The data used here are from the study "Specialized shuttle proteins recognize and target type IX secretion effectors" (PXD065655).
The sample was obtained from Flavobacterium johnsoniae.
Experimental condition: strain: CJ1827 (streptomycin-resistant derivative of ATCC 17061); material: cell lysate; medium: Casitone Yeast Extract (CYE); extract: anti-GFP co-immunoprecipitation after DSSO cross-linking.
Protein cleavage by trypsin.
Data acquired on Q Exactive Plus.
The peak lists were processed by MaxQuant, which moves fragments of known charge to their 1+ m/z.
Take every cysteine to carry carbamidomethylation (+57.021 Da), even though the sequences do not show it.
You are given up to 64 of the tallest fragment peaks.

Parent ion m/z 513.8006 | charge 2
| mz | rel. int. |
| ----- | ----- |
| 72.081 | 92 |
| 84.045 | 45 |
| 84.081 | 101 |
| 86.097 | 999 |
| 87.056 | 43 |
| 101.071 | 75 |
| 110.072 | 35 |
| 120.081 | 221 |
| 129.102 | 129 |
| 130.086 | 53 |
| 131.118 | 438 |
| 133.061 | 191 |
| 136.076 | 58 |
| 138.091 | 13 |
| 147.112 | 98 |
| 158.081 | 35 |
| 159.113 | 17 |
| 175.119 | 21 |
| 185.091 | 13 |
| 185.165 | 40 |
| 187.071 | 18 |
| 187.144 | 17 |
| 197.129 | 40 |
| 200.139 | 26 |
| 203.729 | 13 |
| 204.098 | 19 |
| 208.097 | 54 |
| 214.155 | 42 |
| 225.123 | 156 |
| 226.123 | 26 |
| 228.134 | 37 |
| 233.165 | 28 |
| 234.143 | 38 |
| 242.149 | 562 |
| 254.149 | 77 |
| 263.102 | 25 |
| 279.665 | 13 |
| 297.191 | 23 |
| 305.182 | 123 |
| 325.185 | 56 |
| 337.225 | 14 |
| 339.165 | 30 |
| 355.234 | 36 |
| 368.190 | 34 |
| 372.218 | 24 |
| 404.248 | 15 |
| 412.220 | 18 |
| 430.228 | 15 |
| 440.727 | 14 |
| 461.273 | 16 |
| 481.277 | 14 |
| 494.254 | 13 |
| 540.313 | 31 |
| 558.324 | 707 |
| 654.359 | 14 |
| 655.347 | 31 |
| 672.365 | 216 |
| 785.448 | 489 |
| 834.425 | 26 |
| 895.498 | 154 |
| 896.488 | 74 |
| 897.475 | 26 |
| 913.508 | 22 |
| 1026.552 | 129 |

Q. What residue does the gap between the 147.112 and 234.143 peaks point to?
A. A residue mass of 87.032, that of serine (S), matches the observed gap of 87.031.

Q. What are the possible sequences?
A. LQLNPGVASK (99%)

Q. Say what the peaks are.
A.
147.11,y1
234.14,y2
305.18,y3
404.25,y4
461.27,y5
558.32,y6
279.67,y6++
672.37,y7
785.45,y8
913.51,y9
242.15,b2
355.23,b3
129.10,y1-H2O
130.09,y1-NH3
540.31,y6-H2O
654.36,y7-H2O
655.35,y7-NH3
895.50,y9-H2O
896.49,y9-NH3
225.12,b2-NH3
337.23,b3-H2O
214.16,a2
200.14,internal-LN-CO
228.13,internal-LN
254.15,internal-PGV
325.19,internal-LNP
368.19,internal-NPGV
412.22,internal-PGVAS
72.08,imm V
84.05,imm Q-NH3
84.08,imm K-NH3
86.10,imm L/I
87.06,imm N
101.07,imm Q

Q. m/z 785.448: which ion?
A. Peak at m/z 785.448, assigned y8: the last 8 residues (LNPGVASK), charge 1+.

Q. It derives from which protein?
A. Sugar hydrolase (BKM63_12690, A0A1J7CP00), residues 126 to 135.

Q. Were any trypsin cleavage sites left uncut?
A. Missed cleavages: none.

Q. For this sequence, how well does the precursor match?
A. Since the calculated m/z is 513.8007, the error works out to -0.3 ppm.